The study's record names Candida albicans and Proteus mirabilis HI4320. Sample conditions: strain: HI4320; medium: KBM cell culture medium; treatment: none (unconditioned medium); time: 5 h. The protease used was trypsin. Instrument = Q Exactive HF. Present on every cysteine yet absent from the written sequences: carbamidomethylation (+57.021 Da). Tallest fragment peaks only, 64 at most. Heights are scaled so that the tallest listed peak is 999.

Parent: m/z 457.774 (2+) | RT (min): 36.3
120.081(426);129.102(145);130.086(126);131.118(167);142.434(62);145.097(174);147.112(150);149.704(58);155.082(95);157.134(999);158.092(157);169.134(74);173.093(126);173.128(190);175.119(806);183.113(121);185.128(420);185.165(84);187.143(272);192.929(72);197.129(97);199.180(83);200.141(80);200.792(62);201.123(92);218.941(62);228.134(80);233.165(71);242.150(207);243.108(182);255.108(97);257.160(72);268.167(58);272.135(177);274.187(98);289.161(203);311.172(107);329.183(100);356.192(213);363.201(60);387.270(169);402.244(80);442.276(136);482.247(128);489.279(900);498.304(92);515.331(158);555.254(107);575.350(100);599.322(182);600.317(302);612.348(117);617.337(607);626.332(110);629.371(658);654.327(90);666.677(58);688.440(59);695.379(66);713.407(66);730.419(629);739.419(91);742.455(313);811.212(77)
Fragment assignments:
  157.134 a2+
  158.092 y1-NH3+
  173.128 int. SI-CO
  175.119 y1+
  183.113 int. SI-H2O
  185.128 b2+
  201.123 int. SI
  228.134 int. IN
  242.150 int. LQ
  272.135 y2-NH3+
  289.161 y2+
  311.172 int. LQS-H2O
  329.183 int. LQS
  402.244 y3+
  489.279 y4+
  599.322 y5-H2O+
  600.317 y5-NH3+
  617.337 y5+
  730.419 y6+
Best match: ALLQSINR
Est. probability: 0.98
Not ruled out: n/a
Modifications: none
Molecular formula: C39H71N13O12
Calculated monoisotopic mass: 913.5345 Da
Matched intensity: 52%
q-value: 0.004
Neutral mass: 913.533 Da
Order not shown by the fragments: A1-L2